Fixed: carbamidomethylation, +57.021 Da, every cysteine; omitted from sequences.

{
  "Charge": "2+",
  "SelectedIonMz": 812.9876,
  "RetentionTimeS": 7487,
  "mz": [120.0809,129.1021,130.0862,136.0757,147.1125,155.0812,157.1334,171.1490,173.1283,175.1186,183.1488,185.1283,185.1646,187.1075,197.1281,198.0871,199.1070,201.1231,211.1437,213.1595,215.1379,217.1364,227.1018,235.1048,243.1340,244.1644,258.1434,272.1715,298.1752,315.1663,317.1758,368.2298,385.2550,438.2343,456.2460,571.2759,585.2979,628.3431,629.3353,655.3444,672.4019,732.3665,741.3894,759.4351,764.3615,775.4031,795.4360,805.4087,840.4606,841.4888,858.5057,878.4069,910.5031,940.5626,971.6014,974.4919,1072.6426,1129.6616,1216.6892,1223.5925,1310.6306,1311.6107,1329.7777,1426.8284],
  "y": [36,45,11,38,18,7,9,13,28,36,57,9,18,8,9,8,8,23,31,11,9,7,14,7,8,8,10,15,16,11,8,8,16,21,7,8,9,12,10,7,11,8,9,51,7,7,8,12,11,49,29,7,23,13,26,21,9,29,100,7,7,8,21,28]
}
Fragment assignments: 1216.6892 is y12, 759.4351 is y7, 841.4888 is y8-NH3, 175.1186 is y1, 1129.6616 is y11, 858.5057 is y8, 1426.8284 is y14, 971.6014 is y9, 1329.7777 is y13, 298.1752 is PLS internal, 385.2550 is y3, 171.1490 is a2, 672.4019 is y6, 258.1434 is LSG internal, 1072.6426 is y10, 368.2298 is y3-NH3, 456.2460 is PLSGT internal
Peptide call: VVPLSGTLVSSTVPIR
Confidence in the match: very strong, 99%
Other contenders: -
Modifications: none | Calculated monoisotopic mass: 1623.9560 Da | Mass error: +2.9 ppm | Explained intensity: 40% | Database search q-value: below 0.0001 | Protein match: Putative sugar transporter (A0A3Q0KSV1) | Protein positions: 277-292 | Neutral mass: 1623.961 Da

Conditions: Sample: Schistosoma mansoni. Conditions of this sample: material: male head; time: adult, 45 days after mouse infection; sex: male. Digestion enzyme: trypsin.